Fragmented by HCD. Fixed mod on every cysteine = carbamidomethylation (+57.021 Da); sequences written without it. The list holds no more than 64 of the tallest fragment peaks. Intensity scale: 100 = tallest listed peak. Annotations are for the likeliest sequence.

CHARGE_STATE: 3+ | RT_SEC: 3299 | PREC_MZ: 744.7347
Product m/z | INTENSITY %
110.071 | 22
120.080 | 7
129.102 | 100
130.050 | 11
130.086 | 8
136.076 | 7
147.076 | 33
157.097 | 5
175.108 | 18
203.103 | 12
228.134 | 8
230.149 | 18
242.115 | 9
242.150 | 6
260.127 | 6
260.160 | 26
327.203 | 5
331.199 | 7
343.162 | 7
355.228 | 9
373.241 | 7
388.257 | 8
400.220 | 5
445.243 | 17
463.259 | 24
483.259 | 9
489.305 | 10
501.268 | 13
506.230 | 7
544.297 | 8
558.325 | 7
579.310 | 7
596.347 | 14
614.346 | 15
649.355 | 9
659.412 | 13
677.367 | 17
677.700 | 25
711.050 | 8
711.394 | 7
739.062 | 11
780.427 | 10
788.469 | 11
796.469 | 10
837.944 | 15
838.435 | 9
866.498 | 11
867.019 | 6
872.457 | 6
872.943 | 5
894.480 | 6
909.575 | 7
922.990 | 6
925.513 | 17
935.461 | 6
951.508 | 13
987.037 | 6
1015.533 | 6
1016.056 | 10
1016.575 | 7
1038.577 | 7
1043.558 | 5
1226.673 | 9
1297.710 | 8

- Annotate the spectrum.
  147.076 is y(1), 260.160 is y(2), 388.257 is y(3), 489.305 is y(4), 659.412 is y(6), 925.513 is y(8), 463.259 is y(8)^2, 1038.577 is y(9), 1226.673 is y(11), 1297.710 is y(12), 649.355 is y(12)^2, 780.427 is y(14)^2, 837.944 is y(15)^2, 894.480 is y(16)^2, 951.508 is y(17)^2, 1015.533 is y(18)^2, 677.367 is y(18)^3, 711.050 is y(19)^3, 203.103 is b(2), 331.199 is b(3), 445.243 is b(4), 558.325 is b(5), 872.457 is b(16)^2, 922.990 is b(17)^2, 987.037 is b(18)^2, 1043.558 is b(19)^2, 130.050 is y(1)-17, 242.150 is y(2)-18, 157.097 is b(3)-18^2, 175.108 is a(2), 739.062 is parent-17^3, 228.134 is internal NL, 230.149 is internal TK, 242.115 is internal ATS-18, 260.127 is internal ATS, 343.162 is internal NLD, 110.071 is immonium H, 136.076 is immonium Y, 677.700 is y(18)^3 isotope

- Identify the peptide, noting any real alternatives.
  TTKNLDYVATSIHEAVTKIQ (0.99)